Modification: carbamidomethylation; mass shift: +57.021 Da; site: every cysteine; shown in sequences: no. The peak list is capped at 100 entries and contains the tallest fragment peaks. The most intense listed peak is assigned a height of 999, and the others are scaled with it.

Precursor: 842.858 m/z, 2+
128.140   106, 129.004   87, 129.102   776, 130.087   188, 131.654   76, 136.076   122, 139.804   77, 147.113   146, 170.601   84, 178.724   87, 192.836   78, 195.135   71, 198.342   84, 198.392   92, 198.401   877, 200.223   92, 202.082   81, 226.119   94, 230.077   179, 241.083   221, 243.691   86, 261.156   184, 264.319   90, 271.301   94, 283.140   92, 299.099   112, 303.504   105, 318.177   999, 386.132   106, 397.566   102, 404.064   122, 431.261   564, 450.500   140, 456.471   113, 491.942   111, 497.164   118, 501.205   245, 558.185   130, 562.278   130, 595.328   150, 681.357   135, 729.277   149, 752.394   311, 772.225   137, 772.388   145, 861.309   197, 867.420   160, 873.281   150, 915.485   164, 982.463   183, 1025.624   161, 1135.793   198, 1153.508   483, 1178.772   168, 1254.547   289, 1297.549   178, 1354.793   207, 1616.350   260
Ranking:
- GGDNSTGDNDASYLGNK 0.98
Elemental formula: C66H101N21O31; Calculated mass: 1683.6972 Da; Explained intensity: 39%
Peak identities: 147.113 y1, 261.156 y2, 318.177 y3, 431.261 y4, 681.357 y6, 752.394 y7, 867.420 y8, 1153.508 y11, 230.077 b3, 129.102 y1-18, 130.087 y1-17, 202.082 a3, 136.076 Y immonium

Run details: The biological source of the sample is Schistosoma mansoni. The sample: material: esophageal fragment; time: adult, 45 days after mouse infection. Digested with trypsin.